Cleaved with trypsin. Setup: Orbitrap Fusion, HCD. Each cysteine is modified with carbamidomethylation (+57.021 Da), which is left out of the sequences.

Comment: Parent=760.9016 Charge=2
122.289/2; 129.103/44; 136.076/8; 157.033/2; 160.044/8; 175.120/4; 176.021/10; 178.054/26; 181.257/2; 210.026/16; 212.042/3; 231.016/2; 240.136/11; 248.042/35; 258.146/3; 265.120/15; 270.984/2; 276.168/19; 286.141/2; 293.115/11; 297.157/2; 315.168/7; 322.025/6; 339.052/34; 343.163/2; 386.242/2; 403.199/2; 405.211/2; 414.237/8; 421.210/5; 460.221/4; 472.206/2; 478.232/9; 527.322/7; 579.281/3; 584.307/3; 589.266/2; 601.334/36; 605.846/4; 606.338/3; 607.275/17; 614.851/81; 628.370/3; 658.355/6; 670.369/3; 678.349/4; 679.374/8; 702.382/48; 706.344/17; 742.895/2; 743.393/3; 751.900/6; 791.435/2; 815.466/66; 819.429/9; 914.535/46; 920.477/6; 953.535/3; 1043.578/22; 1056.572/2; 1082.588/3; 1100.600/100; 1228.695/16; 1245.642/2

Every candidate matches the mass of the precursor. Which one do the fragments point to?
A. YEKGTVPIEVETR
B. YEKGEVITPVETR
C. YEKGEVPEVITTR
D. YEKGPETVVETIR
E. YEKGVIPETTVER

It's B: YEKGEVITPVETR. For the b and y ions, the match counts are 14 for A, 20 for B, 15 for C, 9 for D and 9 for E.

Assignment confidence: 0.99
Ions assigned: 1100.600 is y10+, 614.851 is y11++, 815.466 is y7+, 702.382 is y6+, 914.535 is y8+, 601.334 is y5+, 1043.578 is y9+, 276.168 is y2+, 607.275 is b5+, 706.344 is b6+, 1228.695 is y11+, 265.120 is a2+, 293.115 is b2+, 240.136 is internal-EK-H2O, 819.429 is b7+, 478.232 is b4+, 136.076 is Imm-Y, 679.374 is y12++, 414.237 is internal-KGEV, 315.168 is internal-EKG, 920.477 is b8+, 751.900 is parent-H2O++, 421.210 is b3+, 678.349 is a6+, 460.221 is b4-H2O+, 175.120 is y1+, 605.846 is y11-H2O++, 579.281 is a5+, 670.369 is y12-H2O++, 584.307 is y5-NH3+, 258.146 is internal-EK, 606.338 is y11-NH3++, 1082.588 is y10-H2O+, 405.211 is y3+, 403.199 is b3-H2O+, 1245.642 is b11+, 589.266 is b5-H2O+, 791.435 is a7+, 286.141 is internal-GEV, 297.157 is internal-EKG-H2O